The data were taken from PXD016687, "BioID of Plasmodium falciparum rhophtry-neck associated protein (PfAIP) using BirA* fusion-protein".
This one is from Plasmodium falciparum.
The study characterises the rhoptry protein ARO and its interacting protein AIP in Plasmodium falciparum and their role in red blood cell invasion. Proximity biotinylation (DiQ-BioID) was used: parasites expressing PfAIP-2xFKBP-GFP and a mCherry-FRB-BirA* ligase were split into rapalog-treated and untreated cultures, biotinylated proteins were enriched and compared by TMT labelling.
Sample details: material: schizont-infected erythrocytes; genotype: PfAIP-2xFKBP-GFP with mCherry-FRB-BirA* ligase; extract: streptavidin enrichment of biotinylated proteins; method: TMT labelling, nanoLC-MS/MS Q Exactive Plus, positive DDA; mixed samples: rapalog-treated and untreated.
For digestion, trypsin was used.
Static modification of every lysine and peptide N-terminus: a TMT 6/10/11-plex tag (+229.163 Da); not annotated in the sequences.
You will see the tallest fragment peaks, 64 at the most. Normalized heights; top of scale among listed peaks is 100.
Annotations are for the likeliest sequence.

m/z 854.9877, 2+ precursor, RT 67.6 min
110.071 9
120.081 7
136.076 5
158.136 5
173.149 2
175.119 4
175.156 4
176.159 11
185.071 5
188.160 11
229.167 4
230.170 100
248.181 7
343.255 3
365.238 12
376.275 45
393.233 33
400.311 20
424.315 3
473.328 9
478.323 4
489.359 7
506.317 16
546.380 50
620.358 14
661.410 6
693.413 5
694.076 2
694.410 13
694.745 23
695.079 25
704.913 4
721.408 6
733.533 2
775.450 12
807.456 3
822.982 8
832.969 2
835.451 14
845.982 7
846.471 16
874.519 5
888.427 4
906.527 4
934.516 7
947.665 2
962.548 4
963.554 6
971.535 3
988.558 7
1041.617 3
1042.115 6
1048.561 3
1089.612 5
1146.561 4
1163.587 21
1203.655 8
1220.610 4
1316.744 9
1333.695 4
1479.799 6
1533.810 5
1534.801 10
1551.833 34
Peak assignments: 376.275 (y1) | 489.359 (y2) | 546.380 (y3) | 661.410 (y4) | 775.450 (y5) | 874.519 (y6) | 988.558 (y7) | 1089.612 (y8) | 1203.655 (y9) | 1316.744 (y10) | 393.233 (b1) | 506.317 (b2) | 620.358 (b3) | 721.408 (b4) | 835.451 (b5) | 934.516 (b6) | 1048.561 (b7) | 1163.587 (b8) | 1220.610 (b9) | 1333.695 (b10) | 971.535 (y7-NH3) | 1146.561 (b8-NH3) | 365.238 (a1) | 478.323 (a2) | 693.413 (a4) | 807.456 (a5) | 906.527 (a6) | 845.982 (precursor-H2O++) | 846.471 (precursor-NH3++) | 136.076 (immonium Y) | 230.170 (tag ion)
Call: YLNTNVNDGLK
How sure: 99%
PTMs: only the fixed ones
Molecular formula: C70[13C]8H127N17[15N]2O23
Monoisotopic mass: 1707.9561 Da
Precursor mass error: +2.8 ppm
Cleavages seen: 10 of 10
Source protein: Reticulocyte-binding protein homolog 5 (RH5, Q8IFM5)
Taxon: Plasmodium falciparum
Observed mass: 1707.961 Da
Peptide ends: one end was not made by the enzyme